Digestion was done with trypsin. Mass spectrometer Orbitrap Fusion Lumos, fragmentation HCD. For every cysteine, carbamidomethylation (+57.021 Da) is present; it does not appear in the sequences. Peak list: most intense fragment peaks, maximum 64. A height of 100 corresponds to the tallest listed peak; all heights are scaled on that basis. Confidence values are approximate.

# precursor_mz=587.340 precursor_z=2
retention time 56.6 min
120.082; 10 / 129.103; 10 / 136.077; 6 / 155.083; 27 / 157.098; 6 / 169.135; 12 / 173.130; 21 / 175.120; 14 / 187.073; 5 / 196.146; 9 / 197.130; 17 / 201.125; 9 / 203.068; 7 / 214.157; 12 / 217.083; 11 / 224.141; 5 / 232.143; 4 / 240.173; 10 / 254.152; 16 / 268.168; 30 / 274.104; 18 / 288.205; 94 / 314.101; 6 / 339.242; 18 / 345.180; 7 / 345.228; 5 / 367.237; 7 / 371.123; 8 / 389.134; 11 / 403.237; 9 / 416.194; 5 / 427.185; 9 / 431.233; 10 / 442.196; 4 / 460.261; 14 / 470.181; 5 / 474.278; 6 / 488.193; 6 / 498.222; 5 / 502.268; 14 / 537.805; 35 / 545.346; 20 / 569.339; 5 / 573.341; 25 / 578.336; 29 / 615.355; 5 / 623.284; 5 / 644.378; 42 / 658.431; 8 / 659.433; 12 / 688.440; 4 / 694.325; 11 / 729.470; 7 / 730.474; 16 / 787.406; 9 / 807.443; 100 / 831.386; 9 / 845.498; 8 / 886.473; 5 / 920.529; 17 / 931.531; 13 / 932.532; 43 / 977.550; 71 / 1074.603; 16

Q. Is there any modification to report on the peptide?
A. No, there is none to report.

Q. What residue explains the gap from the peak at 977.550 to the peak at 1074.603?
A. The two peaks differ by 97.053; this matches proline (P), residue mass 97.053.

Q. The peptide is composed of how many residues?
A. It contains 11 residues.

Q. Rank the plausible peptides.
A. VPGIYAIGDIR [99%]

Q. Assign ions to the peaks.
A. 136.077 Imm-Y; 155.083 PG internal; 169.135 a2; 175.120 y1; 197.130 b2; 254.152 b3; 268.168 PGI internal; 288.205 y2; 339.242 a4; 367.237 b4; 403.237 y3; 431.233 PGIY internal; 502.268 PGIYA internal; 537.805 y10²⁺; 573.341 y5; 578.336 prec-H2O²⁺; 615.355 PGIYAI internal; 644.378 y6; 807.443 y7; 886.473 b9; 920.529 y8; 977.550 y9; 1074.603 y10